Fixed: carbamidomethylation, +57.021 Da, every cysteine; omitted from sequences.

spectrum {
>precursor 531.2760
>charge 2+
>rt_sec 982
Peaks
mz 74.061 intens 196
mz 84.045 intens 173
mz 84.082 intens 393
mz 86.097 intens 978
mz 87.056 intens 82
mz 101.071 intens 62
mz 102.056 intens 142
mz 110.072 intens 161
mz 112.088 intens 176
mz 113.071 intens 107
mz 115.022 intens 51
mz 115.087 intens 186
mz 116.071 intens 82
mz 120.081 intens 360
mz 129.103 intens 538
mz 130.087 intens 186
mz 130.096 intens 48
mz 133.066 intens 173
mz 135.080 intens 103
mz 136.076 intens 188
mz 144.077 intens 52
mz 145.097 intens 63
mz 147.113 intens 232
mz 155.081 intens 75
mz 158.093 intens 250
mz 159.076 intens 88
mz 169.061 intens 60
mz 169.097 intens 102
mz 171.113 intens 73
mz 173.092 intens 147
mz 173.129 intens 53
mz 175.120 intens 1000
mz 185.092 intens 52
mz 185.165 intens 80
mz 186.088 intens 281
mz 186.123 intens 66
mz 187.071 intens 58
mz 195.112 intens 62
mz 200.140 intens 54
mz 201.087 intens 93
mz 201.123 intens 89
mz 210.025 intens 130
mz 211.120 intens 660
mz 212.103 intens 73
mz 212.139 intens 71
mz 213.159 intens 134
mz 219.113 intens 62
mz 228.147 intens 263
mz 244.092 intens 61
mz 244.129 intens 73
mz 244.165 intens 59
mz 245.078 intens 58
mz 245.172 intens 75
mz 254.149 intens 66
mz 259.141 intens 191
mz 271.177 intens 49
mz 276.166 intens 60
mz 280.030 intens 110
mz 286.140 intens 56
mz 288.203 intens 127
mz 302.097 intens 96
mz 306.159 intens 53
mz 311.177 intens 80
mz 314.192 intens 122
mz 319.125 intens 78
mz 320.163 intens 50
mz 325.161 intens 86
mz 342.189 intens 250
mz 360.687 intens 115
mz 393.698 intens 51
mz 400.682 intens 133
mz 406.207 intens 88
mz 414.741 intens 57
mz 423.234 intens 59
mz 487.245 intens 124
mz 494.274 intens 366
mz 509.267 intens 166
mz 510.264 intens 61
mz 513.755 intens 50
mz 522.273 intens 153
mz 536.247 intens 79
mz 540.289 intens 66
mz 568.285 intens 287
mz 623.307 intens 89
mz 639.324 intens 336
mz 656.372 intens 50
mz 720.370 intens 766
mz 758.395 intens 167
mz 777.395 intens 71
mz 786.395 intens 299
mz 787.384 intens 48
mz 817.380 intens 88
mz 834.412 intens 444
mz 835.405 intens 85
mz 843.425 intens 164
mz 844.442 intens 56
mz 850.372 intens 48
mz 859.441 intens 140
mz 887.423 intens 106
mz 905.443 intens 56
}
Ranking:
1. ARNPEAFTR	confident
Modified residues: none; Elemental formula: C45H72N16O14; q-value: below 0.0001; Organism: Gibberella zeae; Precursor neutral mass: 1060.537 Da
Ion assignments: 175.12 = y1 | 276.17 = y2 | 423.23 = y3 | 494.27 = y4 | 623.31 = y5 | 720.37 = y6 | 360.69 = y6++ | 834.41 = y7 | 228.15 = b2 | 342.19 = b3 | 568.29 = b5 | 639.32 = b6 | 320.16 = b6++ | 786.40 = b7 | 393.70 = b7++ | 887.42 = b8 | 158.09 = y1-NH3 | 259.14 = y2-NH3 | 406.21 = y3-NH3 | 817.38 = y7-NH3 | 487.25 = y8-NH3++ | 211.12 = b2-NH3 | 325.16 = b3-NH3 | 314.19 = a3 | 540.29 = a5 | 758.40 = a7 | 859.44 = a8 | 522.27 = precursor-H2O++ | 173.09 = int EA-CO | 201.09 = int EA | 212.10 = int NP | 219.11 = int AF | 74.06 = T immonium | 84.05 = E-H2O immonium | 87.06 = N immonium | 102.06 = E immonium | 112.09 = R-NH3 immonium | 120.08 = F immonium

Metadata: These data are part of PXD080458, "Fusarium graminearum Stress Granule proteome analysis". Organism(s): Fusarium graminearum. Sample details: extract: stress granule-enriched fraction. Digested with trypsin. Measurements were performed with Q Exactive as the instrument.